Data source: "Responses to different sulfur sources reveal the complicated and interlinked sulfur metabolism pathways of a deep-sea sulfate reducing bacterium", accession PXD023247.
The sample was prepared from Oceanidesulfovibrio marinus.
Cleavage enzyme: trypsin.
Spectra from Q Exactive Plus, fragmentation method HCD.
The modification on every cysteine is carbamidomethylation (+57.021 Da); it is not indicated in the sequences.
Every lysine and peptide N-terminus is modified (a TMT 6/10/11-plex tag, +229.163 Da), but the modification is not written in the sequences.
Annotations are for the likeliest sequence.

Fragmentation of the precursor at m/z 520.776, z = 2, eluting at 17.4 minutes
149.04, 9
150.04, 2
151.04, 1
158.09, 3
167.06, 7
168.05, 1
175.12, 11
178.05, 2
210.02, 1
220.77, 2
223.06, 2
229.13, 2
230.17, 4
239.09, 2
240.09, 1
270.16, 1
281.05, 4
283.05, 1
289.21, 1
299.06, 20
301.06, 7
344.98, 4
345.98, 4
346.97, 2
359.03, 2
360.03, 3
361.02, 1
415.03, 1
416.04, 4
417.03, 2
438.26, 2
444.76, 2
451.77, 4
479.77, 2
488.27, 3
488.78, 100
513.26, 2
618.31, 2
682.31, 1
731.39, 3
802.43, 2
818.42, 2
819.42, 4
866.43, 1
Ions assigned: y(1)-NH3 (158.09), y(1) (175.12), y(2)-NH3 (229.13), cleaved tag (230.17), a(1) (289.21), p-CH4SO++ (488.78), b(4)-CH4SO (618.31), b(4) (682.31), b(5)-CH4SO (731.39), b(6)-CH4SO (802.43), b(6) (866.43)
Interpretation: SMM[Oxidation]SLAR
Certainty: 55%
Close rivals: SM[Oxidation]MSLAR 35%
The peaks do not settle the modification site.
Precursor neutral mass: 1039.537 Da